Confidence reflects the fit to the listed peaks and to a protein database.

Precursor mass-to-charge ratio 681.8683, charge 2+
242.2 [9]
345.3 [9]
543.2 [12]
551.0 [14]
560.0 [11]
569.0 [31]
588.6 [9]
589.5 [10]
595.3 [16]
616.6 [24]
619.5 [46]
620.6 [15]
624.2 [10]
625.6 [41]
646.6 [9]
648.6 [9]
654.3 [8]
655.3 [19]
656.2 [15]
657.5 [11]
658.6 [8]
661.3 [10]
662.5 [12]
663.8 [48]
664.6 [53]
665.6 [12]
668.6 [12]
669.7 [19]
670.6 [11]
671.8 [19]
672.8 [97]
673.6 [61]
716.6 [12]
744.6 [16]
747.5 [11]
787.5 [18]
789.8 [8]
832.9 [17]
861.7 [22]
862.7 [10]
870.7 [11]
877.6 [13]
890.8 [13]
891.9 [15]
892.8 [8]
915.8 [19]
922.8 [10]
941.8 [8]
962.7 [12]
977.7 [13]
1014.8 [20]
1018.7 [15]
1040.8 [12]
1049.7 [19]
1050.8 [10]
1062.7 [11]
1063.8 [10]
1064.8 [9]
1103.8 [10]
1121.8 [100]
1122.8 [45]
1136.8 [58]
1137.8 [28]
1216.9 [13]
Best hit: LLSSTNQPDFLK
Match probability: 90%
Other possibilities: IQGSSDFAVLTPK (prob. 5%)
More than one sequence is compatible with the scan.
Mods: none
Formula: C61H99N15O20
Calculated monoisotopic mass: 1361.7191 Da
Matched intensity: 37%
Residues whose order the peaks leave open: P8-F10
Matched peaks (top candidate): parent-H2O++ (672.8); y10 (1136.8); y5 (619.5); y11++ (625.6); y10++ (569.0); y10 M+1 (1137.8); b6 (616.6); y7 (861.7); y9 (1049.7); b7 (744.6); y5 M+1 (620.6); b11 (1216.9); a7 (716.6); y8 (962.7); y6 (747.5); y9 M+1 (1050.8); b10 (1103.8); y7 M+1 (862.7)

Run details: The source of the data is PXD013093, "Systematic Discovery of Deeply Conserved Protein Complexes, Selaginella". The sample material stems from Selaginella moellendorffii. Sample details: run type: fraction series; material: green tissue; extract: native protein extract, size exclusion chromatography; fraction: SEC fraction 20. Proteins were cut into peptides with trypsin. Spectra from Orbitrap Fusion Lumos. Fragment m/z values are accurate only to about 0.5.